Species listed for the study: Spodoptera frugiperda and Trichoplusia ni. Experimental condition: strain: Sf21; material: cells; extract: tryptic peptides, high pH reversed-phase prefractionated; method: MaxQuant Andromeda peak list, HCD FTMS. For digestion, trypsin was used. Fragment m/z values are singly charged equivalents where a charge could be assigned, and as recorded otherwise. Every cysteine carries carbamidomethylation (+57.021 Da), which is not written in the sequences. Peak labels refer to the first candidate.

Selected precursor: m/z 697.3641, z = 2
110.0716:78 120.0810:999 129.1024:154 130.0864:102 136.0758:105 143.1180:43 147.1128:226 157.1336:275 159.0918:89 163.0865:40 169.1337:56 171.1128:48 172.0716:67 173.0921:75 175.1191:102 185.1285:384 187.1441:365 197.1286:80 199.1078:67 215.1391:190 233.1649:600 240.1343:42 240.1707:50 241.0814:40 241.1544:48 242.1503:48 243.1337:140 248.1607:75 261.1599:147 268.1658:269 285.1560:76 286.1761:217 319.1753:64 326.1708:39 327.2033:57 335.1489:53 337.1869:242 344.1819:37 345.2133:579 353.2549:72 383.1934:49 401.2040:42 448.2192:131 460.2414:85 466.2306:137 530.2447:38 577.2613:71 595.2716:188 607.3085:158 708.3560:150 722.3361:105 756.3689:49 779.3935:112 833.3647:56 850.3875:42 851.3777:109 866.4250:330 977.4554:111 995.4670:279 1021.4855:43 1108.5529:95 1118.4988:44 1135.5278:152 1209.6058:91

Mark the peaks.
147.1128: y1+; 337.1869: y2+; 466.2306: y3+; 595.2716: y4+; 708.3560: y5+; 779.3935: y6+; 866.4250: y7+; 995.4670: y8+; 1108.5529: y9+; 1209.6058: y10+; 185.1285: b2+; 286.1761: b3+; 129.1024: y1-H2O+; 130.0864: y1-NH3+; 319.1753: y2-H2O+; 448.2192: y3-H2O+; 577.2613: y4-H2O+; 977.4554: y8-H2O+; 268.1658: b3-H2O+; 157.1336: a2+; 326.1708: int(TLE-H2O); 344.1819: int(TLE); 401.2040: int(LESA); 159.0918: Imm-W

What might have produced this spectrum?
#1 LATLESALEEW(kyn)K: 0.90